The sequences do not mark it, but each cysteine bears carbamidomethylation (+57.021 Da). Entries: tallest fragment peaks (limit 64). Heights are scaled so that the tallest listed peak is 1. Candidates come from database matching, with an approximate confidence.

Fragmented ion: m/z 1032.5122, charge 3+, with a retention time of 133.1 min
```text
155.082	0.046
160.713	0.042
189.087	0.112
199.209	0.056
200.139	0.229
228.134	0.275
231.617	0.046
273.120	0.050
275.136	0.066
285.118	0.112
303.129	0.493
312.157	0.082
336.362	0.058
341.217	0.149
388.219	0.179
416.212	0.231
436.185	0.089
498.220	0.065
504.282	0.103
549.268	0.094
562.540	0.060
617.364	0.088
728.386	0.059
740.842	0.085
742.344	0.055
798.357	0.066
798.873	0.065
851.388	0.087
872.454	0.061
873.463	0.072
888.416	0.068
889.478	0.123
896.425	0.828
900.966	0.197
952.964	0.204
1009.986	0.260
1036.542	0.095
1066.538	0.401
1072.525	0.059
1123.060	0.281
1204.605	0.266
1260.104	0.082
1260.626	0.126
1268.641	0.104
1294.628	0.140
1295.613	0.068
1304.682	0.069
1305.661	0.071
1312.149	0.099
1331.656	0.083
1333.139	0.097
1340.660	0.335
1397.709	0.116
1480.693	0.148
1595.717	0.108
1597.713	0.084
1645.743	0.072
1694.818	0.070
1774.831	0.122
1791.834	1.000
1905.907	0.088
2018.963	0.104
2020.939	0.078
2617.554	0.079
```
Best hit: TSNIGSQYLLNIPVDADEETLNREFEK - almost certain, 99%
Modified residues: none
Monoisotopic mass: 3094.5095 Da
Error: +1.7 ppm
Matched intensity: 74%
Backbone bonds with an ion: 15 of 26
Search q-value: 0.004
From protein: Chaperone protein ClpB (clpB, O67588)
Species: Aquifex aeolicus
Cleavage: one end was not made by the enzyme
Fragment ions: 189.087 is b2, 200.139 is internal NI-CO, 228.134 is internal NI, 273.120 is internal GSQ, 275.136 is a3, 285.118 is b3-H2O, 303.129 is b3, 312.157 is internal PVD, 341.217 is internal LLN, 388.219 is a4, 416.212 is b4, 436.185 is internal GSQY, 498.220 is internal PVDAD, 504.282 is internal YLLN, 740.842 is y12 2+, 798.357 is y13 2+, 851.388 is b8, 896.425 is y15 2+, 952.964 is y16 2+, 1009.986 is y17 2+, 1036.542 is y8, 1066.538 is y18 2+, 1123.060 is y19 2+, 1204.605 is y20 2+, 1268.641 is y21 2+, 1294.628 is y10, 1304.682 is b12, 1312.149 is y22 2+, 1331.656 is y23-H2O 2+, 1340.660 is y23 2+, 1480.693 is y12, 1595.717 is y13, 1791.834 is y15, 2018.963 is y17

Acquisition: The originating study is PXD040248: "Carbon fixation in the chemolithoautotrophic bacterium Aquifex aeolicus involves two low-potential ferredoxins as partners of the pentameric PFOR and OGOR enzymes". Sample source (organism): Aquifex aeolicus. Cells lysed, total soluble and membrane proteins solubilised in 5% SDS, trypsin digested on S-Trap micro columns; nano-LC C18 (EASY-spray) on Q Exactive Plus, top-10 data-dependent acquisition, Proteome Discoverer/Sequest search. Cleavage enzyme: trypsin. Method used for fragmentation: HCD.